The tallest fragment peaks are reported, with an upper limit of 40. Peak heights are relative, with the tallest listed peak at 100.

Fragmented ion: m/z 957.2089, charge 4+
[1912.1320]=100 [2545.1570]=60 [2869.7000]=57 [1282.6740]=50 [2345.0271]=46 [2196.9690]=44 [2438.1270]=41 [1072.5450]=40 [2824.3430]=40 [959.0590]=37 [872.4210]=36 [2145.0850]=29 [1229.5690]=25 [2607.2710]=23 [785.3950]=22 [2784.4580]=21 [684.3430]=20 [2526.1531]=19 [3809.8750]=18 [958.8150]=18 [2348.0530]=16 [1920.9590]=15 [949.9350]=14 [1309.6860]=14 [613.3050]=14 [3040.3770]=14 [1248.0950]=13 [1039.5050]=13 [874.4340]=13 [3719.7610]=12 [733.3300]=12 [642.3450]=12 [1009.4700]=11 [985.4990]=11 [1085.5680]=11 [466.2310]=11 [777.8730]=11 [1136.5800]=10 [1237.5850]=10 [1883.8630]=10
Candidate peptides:
1) FATTFYQHLADSKNDNDN[+0.9840]IFLSPLSISTAFAM[+15.9949]TK - less likely
2) FATTFYQHLADSKNDN[+0.9840]DNIFLSPLSISTAFAM[+15.9949]TK - less likely
3) FATTFYQHLADSKN[+0.9840]DNDNIFLSPLSISTAFAM[+15.9949]TK - less likely
4) FATTFYQ[+0.9840]HLADSKNDNDNIFLSPLSISTAFAM[+15.9949]TK - less likely
Protein match: Antithrombin-III (SERPINC1, P01008)
Ion assignments (first sequence):
mz,ion
466.2310,y_4
613.3050,y_5
684.3430,y_6
785.3950,y_7
872.4210,y_8
985.4990,y_9
1072.5450,y_10
1282.6740,y_12
2196.9690,b_19
2526.1531,b_22-H2O
2824.3430,b_25-NH3

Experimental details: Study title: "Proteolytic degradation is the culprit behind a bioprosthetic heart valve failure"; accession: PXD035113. The sample was prepared from Homo sapiens. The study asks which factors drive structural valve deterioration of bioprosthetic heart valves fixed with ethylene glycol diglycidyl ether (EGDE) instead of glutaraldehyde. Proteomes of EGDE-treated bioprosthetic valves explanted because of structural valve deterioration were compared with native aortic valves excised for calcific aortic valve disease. The proteins underwent trypsin digestion. The experiment used maXis as its mass spectrometer.